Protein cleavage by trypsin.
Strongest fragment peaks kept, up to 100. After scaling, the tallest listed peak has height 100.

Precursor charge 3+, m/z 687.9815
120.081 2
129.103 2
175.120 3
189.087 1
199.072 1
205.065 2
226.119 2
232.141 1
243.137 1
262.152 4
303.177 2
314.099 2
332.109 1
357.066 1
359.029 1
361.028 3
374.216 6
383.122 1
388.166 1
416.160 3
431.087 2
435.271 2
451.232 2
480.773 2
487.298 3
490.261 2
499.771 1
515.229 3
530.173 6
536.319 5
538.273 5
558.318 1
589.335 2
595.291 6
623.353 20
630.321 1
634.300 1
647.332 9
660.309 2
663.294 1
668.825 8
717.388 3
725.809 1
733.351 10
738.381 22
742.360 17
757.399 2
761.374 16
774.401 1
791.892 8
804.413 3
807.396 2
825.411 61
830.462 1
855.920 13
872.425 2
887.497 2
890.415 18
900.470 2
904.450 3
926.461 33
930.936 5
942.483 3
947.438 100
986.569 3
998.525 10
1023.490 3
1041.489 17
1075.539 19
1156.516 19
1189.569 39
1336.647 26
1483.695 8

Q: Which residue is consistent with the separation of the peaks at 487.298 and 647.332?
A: Spacing 160.034 -> cysteine (C) with carbamidomethylation, residue mass 160.031.

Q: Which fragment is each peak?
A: 175.120 y1 +R, 232.141 y2 +G, 303.177 y3 +A, 374.216 y4 +A, 487.298 y5 +I, 647.332 y6 +C[Carbamidomethyl], 761.374 y7 +N, 890.415 y8 +E, 947.438 y9 +G, 1075.539 y10 +K, 538.273 y10++, 1189.569 y11 +N, 595.291 y11++, 1336.647 y12 +F, 668.825 y12++, 1483.695 y13 +F, 742.360 y13++, 791.892 y14++ +V, 855.920 y16++ +GA, 205.065 b2 +M[Oxidation]G, 660.309 y12-NH3++, 733.351 y13-H2O++, 416.160 b5-CH4SO, 515.229 b6-CH4SO, 388.166 NC[Carbamidomethyl]I internal, 120.081 immonium F

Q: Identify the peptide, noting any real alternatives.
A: M[Oxidation]GM[Oxidation]GAVFFNKGENC[Carbamidomethyl]IAAGR
Conf.: very strong, 99%
Probably mixed in: ESDDTSDSTFLR (2+, m/z 686.80): 332.109 b3, 435.271 y3, 536.319 y4, 623.353 y5, 738.381 y6, 825.411 y7, 926.461 y8, 1041.489 y9, 1156.516 y10